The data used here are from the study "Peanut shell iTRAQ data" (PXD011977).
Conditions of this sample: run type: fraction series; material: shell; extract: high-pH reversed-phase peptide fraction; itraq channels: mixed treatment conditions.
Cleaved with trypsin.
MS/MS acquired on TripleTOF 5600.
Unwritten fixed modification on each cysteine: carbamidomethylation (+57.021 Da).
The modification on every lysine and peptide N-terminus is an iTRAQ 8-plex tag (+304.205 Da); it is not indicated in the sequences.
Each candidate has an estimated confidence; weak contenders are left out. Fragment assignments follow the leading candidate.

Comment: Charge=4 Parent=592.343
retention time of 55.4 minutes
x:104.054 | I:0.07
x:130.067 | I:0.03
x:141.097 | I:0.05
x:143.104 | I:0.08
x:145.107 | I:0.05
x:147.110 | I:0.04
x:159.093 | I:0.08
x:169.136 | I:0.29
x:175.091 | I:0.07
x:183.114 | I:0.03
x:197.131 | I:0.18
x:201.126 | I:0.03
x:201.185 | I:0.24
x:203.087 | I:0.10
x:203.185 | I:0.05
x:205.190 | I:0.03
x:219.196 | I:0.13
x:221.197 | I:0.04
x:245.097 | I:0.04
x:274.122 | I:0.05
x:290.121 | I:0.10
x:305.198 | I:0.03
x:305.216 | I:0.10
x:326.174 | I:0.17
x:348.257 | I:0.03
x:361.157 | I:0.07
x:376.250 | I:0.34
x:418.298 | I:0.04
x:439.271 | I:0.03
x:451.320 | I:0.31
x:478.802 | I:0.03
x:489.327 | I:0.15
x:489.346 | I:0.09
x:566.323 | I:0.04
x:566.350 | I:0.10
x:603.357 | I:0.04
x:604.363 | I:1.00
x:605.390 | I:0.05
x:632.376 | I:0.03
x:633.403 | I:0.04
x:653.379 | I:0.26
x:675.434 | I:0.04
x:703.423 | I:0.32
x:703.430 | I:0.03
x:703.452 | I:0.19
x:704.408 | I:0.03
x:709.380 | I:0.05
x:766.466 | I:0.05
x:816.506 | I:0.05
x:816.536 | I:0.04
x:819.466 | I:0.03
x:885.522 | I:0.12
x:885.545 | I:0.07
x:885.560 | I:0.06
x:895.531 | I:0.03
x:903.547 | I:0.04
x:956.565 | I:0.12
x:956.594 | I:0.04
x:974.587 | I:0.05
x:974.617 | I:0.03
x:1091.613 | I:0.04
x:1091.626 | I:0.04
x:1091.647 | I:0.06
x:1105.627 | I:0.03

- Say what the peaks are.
  - 451.320: y1
- 566.350: y2
- 653.379: y3
- 766.466: y4
- 1091.626: y7
- 376.250: b1
- 604.363: b3
- 703.430: b4
- 816.506: b5
- 903.547: b6
- 974.587: b7
- 1105.627: b8
- 885.545: b6-H2O
- 956.565: b7-H2O
- 348.257: a1
- 675.434: a4
- 175.091: int. AM-CO
- 197.131: int. VP
- 203.087: int. AM
- 274.122: int. AMA
- 326.174: int. PVE
- 361.157: int. SAMA
- 104.054: immonium M
- 305.216: intact tag

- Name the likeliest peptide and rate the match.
  ALDVLSAMAVPVELSDK, probability 99%

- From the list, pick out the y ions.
  y1, y2, y3, y4 and y7.

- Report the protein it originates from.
  T-complex protein 1 subunit delta (Ahy_B03g062418, A0A444ZUB2), residues 138 to 154 (shared; other genes: 1).

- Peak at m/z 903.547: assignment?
  The ion b6 accounts for m/z 903.547: the first 6 residues (ALDVLS), charge 1+.